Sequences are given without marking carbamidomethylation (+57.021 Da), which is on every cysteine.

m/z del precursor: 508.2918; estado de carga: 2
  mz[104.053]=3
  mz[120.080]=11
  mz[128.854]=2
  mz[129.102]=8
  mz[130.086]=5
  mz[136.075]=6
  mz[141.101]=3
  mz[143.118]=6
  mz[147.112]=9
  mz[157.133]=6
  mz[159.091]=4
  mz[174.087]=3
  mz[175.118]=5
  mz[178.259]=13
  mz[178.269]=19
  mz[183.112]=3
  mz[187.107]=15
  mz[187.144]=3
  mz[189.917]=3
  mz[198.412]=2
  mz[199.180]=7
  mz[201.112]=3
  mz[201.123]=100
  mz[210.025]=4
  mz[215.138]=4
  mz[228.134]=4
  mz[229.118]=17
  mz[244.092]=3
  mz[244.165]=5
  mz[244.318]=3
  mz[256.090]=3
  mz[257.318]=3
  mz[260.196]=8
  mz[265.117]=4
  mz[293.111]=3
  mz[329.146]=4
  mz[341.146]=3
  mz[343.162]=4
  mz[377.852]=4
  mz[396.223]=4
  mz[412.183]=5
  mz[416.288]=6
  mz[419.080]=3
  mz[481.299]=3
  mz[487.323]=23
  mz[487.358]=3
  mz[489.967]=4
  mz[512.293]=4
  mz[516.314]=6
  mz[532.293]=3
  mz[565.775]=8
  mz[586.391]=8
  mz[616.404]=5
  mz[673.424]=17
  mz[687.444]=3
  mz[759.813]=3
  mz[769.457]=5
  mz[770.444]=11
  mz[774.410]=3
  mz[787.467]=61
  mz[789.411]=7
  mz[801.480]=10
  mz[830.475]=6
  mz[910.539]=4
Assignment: DINSVAGVLK
Certainty: near certain
Mods: none | Theoretical neutral mass: 1014.5710 Da | Mass error: -1.9 ppm | Explained intensity: 59% | Observed mass: 1014.569 Da | Residues the ladder does not order: D1-I2, G7-V8
Peak annotations: y1 147.112, y2 260.196, y4 416.288, y5 487.323, y5^2+ 244.165, y6 586.391, y7 673.424, y8 787.467, b2 229.118, b3 343.162, y1-H2O 129.102, y1-NH3 130.086, y8-H2O 769.457, y8-NH3 770.444, b4-H2O 412.183, a2 201.123, int(SV) 187.107, int(IN) 228.134

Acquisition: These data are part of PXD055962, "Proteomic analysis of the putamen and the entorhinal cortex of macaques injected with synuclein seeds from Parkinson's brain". The sample: organism: Papio (baboon). The peptides result from digestion with trypsin. Precursors were fragmented using HCD; instrument: Orbitrap Fusion Lumos.